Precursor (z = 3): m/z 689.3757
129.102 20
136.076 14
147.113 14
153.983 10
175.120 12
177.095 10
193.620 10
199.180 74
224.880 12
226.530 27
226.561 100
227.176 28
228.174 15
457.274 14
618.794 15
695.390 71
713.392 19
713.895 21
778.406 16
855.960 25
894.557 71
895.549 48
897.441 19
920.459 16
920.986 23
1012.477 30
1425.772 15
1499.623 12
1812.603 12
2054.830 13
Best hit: ILEGVETEDSVPARLPNVK
Reliability: probable, 90%
PTMs: none
Molecular formula: C90H152N24O31
Calculated mass: 2065.1055 Da
Precursor mass error: -0.1 ppm
Protein match: alpha,alpha-trehalose-phosphate synthase (UDP-forming) (FOMPIDRAFT_1025517, S8DS81)
Measured neutral mass: 2065.105 Da
Residues whose order the peaks leave open: G4-E6, T7-V11, P12-L15, P16-V18
Peaks accounted for:
y1-H2O: 129.102
y1: 147.113
a2: 199.180
b2: 227.176
y4: 457.274
y13++: 713.392
y13++ 13C: 713.895
y16++: 855.960
y8: 894.557
y17++: 920.459
y13: 1425.772

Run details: The specimen is from Fomitopsis pinicola. Cleaved with trypsin. Mass spectrometer used: Orbitrap Exploris 480.